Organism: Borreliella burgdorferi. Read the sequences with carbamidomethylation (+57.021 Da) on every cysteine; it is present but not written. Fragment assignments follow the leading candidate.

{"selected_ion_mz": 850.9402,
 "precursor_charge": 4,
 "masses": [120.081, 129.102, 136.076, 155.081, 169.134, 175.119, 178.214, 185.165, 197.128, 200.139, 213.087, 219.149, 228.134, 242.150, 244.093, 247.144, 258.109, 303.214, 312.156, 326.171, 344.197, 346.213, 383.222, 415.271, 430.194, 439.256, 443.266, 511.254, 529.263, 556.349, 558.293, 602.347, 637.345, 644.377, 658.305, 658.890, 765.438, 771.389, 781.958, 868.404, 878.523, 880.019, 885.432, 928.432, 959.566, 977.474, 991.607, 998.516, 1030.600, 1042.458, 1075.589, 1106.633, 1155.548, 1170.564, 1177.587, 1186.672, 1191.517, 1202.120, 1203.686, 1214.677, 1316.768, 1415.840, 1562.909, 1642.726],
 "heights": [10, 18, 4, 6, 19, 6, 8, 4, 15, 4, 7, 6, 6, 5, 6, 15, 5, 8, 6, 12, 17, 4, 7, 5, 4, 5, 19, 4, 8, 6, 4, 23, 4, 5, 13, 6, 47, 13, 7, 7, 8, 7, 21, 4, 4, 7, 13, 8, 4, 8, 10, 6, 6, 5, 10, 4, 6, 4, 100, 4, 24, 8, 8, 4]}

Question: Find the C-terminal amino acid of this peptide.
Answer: Lysine (K).

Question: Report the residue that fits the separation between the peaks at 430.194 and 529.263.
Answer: The distance between the peaks is 99.069, which fits the residue mass of valine (V), 99.068.

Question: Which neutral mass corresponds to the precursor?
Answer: Computed: 3399.732 Da. Method: (m/z − 1.00728) × 4.

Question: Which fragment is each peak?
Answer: 120.081 [immonium F], 129.102 [y1-18], 169.134 [int(PV-28)], 197.128 [int(PV)], 200.139 [int(IN-28)], 213.087 [int(DP)], 219.149 [int(VF-28)], 228.134 [int(IN)], 244.093 [int(NE)], 247.144 [int(VF)], 303.214 [y2], 312.156 [int(DPV)], 326.171 [int(IPD)], 344.197 [int(PVF)], 346.213 [int(VFV)], 383.222 [y6^2+], 430.194 [b4], 439.256 [int(IPDI)], 443.266 [int(PVFV)], 511.254 [b5-18], 529.263 [b5], 556.349 [int(PVFVI)], 602.347 [y10^2+], 658.305 [b6], 658.890 [y11^2+], 765.438 [y6], 771.389 [b7], 781.958 [y13^2+], 868.404 [b8-17], 878.523 [y7], 880.019 [y15^2+], 885.432 [b8], 991.607 [y8], 998.516 [b9], 1106.633 [y9], 1170.564 [b11], 1202.120 [y21^2+], 1203.686 [y10], 1316.768 [y11], 1415.840 [y12], 1562.909 [y13], 1642.726 [b15]

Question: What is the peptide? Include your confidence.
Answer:
  N(deam)GEKVEINIGDNENDPVFVIPDILPHLDRK: 0.99

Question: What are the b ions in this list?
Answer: b4, b5, b6, b7, b8, b9, b11 and b15.

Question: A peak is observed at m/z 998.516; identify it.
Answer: The peak at m/z 998.516 comes from b9, that is, the first 9 residues (NGEKVEINI), charge 1+.

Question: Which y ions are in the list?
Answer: y2, y6, y7, y8, y9, y10, y11, y12, y13, y15 and y21.

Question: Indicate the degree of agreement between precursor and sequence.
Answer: m/z (calc) = 850.9400; error = +0.2 ppm.